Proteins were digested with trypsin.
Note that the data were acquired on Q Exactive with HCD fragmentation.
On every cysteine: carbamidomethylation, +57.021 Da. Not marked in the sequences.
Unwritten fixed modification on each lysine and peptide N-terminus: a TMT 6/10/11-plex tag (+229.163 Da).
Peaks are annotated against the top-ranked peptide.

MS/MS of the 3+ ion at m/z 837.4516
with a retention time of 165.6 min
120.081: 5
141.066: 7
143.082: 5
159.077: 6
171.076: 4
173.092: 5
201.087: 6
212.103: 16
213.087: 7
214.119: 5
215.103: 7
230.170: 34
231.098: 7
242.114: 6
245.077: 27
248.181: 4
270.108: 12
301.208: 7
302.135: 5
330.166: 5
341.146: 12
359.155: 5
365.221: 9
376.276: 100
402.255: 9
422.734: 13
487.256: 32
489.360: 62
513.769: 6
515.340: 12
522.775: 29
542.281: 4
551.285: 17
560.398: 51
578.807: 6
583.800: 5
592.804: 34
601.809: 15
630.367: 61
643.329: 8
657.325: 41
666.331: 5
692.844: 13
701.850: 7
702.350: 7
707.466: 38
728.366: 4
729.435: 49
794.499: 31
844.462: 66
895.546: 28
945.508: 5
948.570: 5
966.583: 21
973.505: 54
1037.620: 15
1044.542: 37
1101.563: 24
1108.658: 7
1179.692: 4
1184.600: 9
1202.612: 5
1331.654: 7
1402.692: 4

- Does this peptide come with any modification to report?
  None to report.

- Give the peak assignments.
  y1 = 376.276, y2 = 489.360, y3 = 560.398, y4 = 707.466, y5 = 794.499, y6 = 895.546, y7 = 966.583, y8 = 1037.620, y9 = 1108.658, y10 = 1179.692, b1 = 301.208, b2 = 402.255, b3 = 515.340, b4 = 630.367, b5 = 729.435, b6 = 844.462, b7 = 973.505, b8 = 1044.542, b9 = 1101.563, b10 = 1202.612, b11 = 1331.654, b12 = 1402.692, y7-H2O = 948.570, b10-H2O = 1184.600, a7 = 945.508, int. GT-H2O = 141.066, int. AA = 143.082, int. GT = 159.077, int. AT = 173.092, int. EA = 201.087, int. TE-H2O = 213.087, int. AAA = 214.119, int. DV = 215.103, int. TE = 231.098, int. DE = 245.077, int. TEA = 302.135, int. TLD = 330.166, int. EAGT = 359.155, F immonium = 120.081, cleaved tag = 230.170

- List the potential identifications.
  ATLDVDEAGTEAAAATSFAIK
Assignment confidence: almost certain, 99%

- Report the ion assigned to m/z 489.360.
  Peak at m/z 489.360, assigned y2: the last 2 residues (IK), charge 1+.

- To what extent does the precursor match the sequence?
  Expected m/z 837.4512; deviation +0.5 ppm.

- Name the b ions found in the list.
  b1, b2, b3, b4, b5, b6, b7, b8, b9, b10, b11 and b12.

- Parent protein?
  Kallistatin (SERPINA4, P29622), residues 366 to 386.